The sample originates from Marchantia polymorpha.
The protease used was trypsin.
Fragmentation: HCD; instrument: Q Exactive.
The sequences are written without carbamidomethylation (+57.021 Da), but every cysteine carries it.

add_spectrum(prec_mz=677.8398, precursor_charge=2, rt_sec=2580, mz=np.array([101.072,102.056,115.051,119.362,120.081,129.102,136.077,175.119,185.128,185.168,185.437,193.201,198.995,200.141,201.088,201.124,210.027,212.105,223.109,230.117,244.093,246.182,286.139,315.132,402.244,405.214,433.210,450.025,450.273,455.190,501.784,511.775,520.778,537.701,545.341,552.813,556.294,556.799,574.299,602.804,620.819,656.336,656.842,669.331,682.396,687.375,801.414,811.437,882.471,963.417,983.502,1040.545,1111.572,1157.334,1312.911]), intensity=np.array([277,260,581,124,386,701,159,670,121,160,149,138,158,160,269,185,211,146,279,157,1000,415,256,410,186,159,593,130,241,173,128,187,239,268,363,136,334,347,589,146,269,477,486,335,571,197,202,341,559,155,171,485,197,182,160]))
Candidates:
#1 [Carbamyl]-AEAGTAEHGLTVR - 90%
Modified residues: carbamylation on the N-terminus
Elemental formula: C55H91N19O21
Monoisotopic mass: 1353.6637 Da
Precursor error: +1.0 ppm
Cleavages seen: 8 of 12
Observed mass: 1353.665 Da
What each peak is:
244.093 → b2
175.119 → y1
115.051 → b1
682.396 → y6
882.471 → y8
1040.545 → y10
315.132 → b3
545.341 → y5
556.799 → y11++ isotope
811.437 → y7
669.331 → precursor-NH3++
556.294 → y11++
620.819 → y12++
201.088 → internal-EA
102.056 → imm. E
520.778 → y10++
1111.572 → y11
511.775 → y10-H2O++
201.124 → internal-TV
455.190 → b5-H2O